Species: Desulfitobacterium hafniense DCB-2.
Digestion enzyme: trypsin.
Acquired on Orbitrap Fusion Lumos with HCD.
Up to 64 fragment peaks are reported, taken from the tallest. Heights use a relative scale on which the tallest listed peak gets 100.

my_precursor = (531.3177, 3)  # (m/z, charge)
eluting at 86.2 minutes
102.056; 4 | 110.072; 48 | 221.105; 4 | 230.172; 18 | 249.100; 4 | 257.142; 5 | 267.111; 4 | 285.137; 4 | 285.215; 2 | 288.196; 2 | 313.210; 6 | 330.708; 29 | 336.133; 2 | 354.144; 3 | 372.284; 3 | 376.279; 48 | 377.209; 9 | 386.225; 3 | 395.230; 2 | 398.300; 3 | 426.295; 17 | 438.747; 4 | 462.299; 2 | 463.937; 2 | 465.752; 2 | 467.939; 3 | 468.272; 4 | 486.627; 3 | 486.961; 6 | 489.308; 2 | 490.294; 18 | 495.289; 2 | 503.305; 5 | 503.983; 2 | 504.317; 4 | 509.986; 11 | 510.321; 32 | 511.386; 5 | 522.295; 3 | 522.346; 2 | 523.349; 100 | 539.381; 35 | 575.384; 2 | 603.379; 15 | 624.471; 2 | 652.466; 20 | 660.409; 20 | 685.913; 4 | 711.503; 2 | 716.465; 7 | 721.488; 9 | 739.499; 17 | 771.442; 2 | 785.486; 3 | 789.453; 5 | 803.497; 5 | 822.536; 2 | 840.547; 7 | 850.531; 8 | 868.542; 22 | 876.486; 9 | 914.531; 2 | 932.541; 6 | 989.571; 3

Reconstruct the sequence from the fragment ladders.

The precursor has m/z 531.3177 and charge 3+, which gives a neutral mass of 1590.931 Da.

Starting from water plus a proton (19.018), the y series reads from the C-terminus:
y1 376.279: +357.261 = K(+229.16)
y2 523.349: +147.070 = F
y3 660.409: +137.060 = H
y4 789.453: +129.044 = E
y5 876.486: +87.033 = S
y6 989.571: +113.085 = L/I
Remaining mass between the last y ion and MH+: 602.37 = an unassigned stretch

From the N-terminus, the b series, with one proton (1.007) as its origin:
b1 377.209: +376.202 = M(+15.99) with the terminal +229.16
b2 490.294: +113.085 = L/I
b3 603.379: +113.085 = L/I
b4 716.465: +113.086 = L/I
b5 803.497: +87.032 = S
b6 932.541: +129.044 = E
Mass difference, last b ion to MH+ minus H2O: 641.39 = an unassigned stretch

The matching peptide is [TMT6plex]-M[Oxidation]LLLSEHFK[TMT6plex]; 1590.921 Da is its calculated mass. The steps do not tell L from I, so the letters chosen there are not shown by the ladders.

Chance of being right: 99%
Annotation:
ion	m/z
imm. E	102.056
imm. H	110.072
whole tag	230.172
int. EH-H2O	249.100
int. HF-CO	257.142
int. EH	267.111
int. HF	285.137
y3++	330.708
int. SEH-H2O	336.133
int. SEH	354.144
y1	376.279
b1	377.209
y4-H2O++	386.225
y4++	395.230
b2-CH4SO	426.295
y5++	438.747
a2	462.299
b2	490.294
y6++	495.289
precursor-CH4SO+++	509.986
y2	523.349
b3-CH4SO	539.381
a3	575.384
b3	603.379
b4-CH4SO	652.466
y3	660.409
b4	716.465
b5-CH4SO	739.499
y4-H2O	771.442
b5-H2O	785.486
y4	789.453
b5	803.497
b6-CH4SO	868.542
y5	876.486
b6-H2O	914.531
b6	932.541
y6	989.571